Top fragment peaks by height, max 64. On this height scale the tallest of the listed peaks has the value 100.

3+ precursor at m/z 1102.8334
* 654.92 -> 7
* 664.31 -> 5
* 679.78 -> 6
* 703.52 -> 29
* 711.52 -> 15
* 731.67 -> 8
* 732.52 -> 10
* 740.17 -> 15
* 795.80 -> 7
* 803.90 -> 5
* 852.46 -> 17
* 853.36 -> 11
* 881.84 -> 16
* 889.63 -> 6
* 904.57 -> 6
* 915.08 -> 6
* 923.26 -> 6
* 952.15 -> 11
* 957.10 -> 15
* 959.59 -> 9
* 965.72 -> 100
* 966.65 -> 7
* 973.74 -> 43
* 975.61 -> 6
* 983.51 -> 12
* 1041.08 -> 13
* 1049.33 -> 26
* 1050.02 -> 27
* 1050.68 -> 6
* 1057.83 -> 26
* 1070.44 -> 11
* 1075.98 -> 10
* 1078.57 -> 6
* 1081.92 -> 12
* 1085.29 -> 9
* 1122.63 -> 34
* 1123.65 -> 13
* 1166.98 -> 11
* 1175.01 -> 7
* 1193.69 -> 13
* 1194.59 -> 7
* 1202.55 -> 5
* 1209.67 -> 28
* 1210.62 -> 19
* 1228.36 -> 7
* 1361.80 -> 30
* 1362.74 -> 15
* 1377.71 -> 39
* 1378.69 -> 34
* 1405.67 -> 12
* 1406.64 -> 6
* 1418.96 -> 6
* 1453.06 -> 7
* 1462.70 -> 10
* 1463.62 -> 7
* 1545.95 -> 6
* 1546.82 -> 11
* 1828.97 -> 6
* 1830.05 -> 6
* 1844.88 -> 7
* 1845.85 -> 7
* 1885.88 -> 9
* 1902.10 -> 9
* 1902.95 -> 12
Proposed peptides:
#1 [TMT6plex]-GAINM[Oxidation]GDAFSPAPAGNQGPPPMMGMNM[Oxidation]NNR | fairly confident
#2 [TMT6plex]-GAINM[Oxidation]GDAFSPAPAGNQGPPPMMGM[Oxidation]NMNNR | doubtful
Modifications: a TMT 6/10/11-plex tag on the N-terminus, oxidation on M5 and oxidation on M27; Error: +2.2 ppm; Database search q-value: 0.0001
Peak annotations for the first candidate:
| m/z | ion |
|---|---|
| 664.31 | y5 |
| 852.46 | y7 |
| 983.51 | y8 |
| 654.92 | y11 2+ |
| 1405.67 | y12 |
| 703.52 | y12 2+ |
| 1462.70 | y13 |
| 881.84 | y16 2+ |
| 965.72 | y18 2+ |
| 1166.98 | y22 2+ |
| 1361.80 | y26 2+ |
| 1418.96 | y27 2+ |
| 732.52 | b5 |
| 904.57 | b7 |
| 975.61 | b8 |
| 1122.63 | b9 |
| 1209.67 | b10 |
| 1377.71 | b12 |
| 1545.95 | b14 |
| 1844.88 | b17 |
| 923.26 | b17 2+ |
| 1902.10 | b18 |
| 1228.36 | b23 2+ |
| 853.36 | y7 iso1 |
| 1123.65 | b9 iso1 |
| 1210.62 | b10 iso1 |
| 1378.69 | b12 iso1 |
| 1406.64 | y12 iso1 |
| 1463.62 | y13 iso1 |
| 1845.85 | b17 iso1 |
| 1902.95 | b18 iso1 |

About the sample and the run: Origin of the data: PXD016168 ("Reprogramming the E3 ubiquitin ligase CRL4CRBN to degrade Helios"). Species of origin: Homo sapiens. The sample: run type: fraction series; strain: Jurkat; material: cells; health: T-cell acute lymphoblastic leukemia cell line; time: 4 hours; tmt channels: vehicle (DMSO) x3, ALV1 1 µM, ALV2 1 µM; fraction: 14. The protease used was trypsin. Run on Orbitrap Fusion Lumos, fragmented with CID. Fragment masses are of low resolution, good to about 0.5 m/z.